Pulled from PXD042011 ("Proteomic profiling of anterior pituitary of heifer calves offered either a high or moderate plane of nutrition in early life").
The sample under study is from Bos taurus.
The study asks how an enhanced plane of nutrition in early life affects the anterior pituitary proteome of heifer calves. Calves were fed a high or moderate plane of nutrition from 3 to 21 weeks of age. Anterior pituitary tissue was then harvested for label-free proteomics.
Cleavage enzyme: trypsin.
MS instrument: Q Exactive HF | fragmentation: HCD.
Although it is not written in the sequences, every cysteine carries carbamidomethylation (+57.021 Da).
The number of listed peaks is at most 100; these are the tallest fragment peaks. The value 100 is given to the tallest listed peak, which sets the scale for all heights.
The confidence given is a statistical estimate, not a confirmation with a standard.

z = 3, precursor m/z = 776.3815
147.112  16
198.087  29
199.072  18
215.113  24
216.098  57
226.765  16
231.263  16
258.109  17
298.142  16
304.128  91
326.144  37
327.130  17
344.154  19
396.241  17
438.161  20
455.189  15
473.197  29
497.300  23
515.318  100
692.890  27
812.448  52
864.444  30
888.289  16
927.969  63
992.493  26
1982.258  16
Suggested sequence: AGSQEGASMEGSRPAVPAEPGTLK (confidence 90%)
Elemental formula: C96H159N29O36S
Matched intensity: 59%
Backbone bonds with an ion: 6 of 23
Protein match: HID1 domain containing (HID1, A0AAF6DLN3)
Residues: 591-614
Neutral mass: 2326.123 Da
Peak assignments: y5 (515.318) | y19(2+) (927.969) | b3 (216.098) | y8 (812.448) | b4-18 (326.144) | b5 (473.197) | b3-18 (198.087) | y20(2+) (992.493) | b4 (344.154) | int(QE) (258.109) | b4-17 (327.130) | y1 (147.112) | b5-18 (455.189)